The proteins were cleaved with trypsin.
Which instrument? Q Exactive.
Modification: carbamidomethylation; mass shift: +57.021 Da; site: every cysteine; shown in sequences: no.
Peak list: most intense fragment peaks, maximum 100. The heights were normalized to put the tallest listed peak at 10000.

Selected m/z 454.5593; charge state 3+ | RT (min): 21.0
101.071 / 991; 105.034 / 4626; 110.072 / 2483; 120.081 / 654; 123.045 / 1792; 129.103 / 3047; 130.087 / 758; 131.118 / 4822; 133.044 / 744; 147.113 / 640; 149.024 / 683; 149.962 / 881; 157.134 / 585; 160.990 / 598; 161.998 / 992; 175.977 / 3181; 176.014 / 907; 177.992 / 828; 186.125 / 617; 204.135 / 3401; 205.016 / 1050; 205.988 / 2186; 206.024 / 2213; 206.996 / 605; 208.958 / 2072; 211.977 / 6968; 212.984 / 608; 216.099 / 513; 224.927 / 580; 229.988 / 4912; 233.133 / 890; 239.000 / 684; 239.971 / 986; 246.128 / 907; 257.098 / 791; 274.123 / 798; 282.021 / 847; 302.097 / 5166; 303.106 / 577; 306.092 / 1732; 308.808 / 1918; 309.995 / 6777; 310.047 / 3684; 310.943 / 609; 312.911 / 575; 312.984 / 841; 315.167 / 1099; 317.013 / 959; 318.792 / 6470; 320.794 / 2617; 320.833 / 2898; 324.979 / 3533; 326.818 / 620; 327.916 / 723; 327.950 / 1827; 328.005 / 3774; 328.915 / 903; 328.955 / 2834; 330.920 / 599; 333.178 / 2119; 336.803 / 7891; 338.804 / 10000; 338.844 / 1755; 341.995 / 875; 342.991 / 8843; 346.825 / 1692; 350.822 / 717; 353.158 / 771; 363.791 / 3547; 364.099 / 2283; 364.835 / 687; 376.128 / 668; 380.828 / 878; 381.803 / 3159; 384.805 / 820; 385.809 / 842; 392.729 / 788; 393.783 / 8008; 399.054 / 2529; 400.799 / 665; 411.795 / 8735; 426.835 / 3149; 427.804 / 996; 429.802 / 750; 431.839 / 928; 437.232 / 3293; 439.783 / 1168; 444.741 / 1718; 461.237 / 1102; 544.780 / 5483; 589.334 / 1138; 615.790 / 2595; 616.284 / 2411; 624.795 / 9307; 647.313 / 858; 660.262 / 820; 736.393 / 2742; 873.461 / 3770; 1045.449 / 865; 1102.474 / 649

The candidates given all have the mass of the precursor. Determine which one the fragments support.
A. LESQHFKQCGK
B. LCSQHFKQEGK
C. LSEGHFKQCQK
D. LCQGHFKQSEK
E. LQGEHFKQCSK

The peptide is LCSQHFKQEGK (B).

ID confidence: high
Interpreted peaks:
101.071 → imm. Q
110.072 → imm. H
120.081 → imm. F
129.103 → y_1-H2O
130.087 → y_1-NH3
133.044 → imm. C(cam)
147.113 → y_1
186.125 → y_2-H2O
204.135 → y_2
246.128 → a_2
274.123 → b_2
315.167 → y_3-H2O
333.178 → y_3
437.232 → y_7 2+
461.237 → y_4
544.780 → y_9 2+
589.334 → y_5
615.790 → y_10-H2O 2+
616.284 → y_10-NH3 2+
624.795 → y_10 2+
873.461 → y_7